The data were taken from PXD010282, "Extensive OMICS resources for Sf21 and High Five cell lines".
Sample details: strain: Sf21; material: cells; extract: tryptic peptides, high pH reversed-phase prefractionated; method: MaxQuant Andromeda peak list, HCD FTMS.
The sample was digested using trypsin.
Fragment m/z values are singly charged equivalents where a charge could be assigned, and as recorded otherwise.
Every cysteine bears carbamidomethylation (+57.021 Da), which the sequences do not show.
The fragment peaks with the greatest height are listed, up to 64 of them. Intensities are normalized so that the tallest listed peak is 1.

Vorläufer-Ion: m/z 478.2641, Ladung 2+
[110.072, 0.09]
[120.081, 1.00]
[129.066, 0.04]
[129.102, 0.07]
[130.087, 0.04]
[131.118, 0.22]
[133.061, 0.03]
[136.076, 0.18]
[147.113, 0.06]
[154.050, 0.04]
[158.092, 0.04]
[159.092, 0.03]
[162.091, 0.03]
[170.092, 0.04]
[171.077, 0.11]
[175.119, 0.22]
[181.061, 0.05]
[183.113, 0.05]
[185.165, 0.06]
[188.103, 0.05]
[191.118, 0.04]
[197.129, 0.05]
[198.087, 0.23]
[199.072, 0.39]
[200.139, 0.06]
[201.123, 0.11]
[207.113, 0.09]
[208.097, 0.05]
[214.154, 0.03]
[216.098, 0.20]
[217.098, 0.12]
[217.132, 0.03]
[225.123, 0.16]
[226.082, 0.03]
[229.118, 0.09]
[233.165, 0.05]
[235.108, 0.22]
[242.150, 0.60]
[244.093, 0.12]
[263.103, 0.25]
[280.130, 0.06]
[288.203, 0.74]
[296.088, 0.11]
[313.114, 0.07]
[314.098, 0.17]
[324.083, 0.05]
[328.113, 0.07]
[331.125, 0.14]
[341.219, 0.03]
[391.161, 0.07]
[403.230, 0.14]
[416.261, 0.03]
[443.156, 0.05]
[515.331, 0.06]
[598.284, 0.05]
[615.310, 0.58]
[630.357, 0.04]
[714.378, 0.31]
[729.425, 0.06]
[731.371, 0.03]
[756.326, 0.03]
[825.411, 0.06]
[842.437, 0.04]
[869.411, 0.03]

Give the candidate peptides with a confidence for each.
IQVPDDLR (99%)

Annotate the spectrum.
175.119 is y1 | 288.203 is y2 | 403.230 is y3 | 615.310 is y5 | 714.378 is y6 | 842.437 is y7 | 242.150 is b2 | 341.219 is b3 | 158.092 is y1-17 | 598.284 is y5-17 | 825.411 is y7-17 | 225.123 is b2-17 | 214.154 is a2 | 328.113 is internal PDD

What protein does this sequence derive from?
cAMP-dependent protein kinase type II regulatory subunit (LOC118266314, A0A2H1V1E6, Spodoptera frugiperda), residues 9 to 16 (not unique: other genes encoding it, 1).

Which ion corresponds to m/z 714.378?
The identity of the m/z 714.378 peak is y6: the last 6 residues (VPDDLR), charge 1+.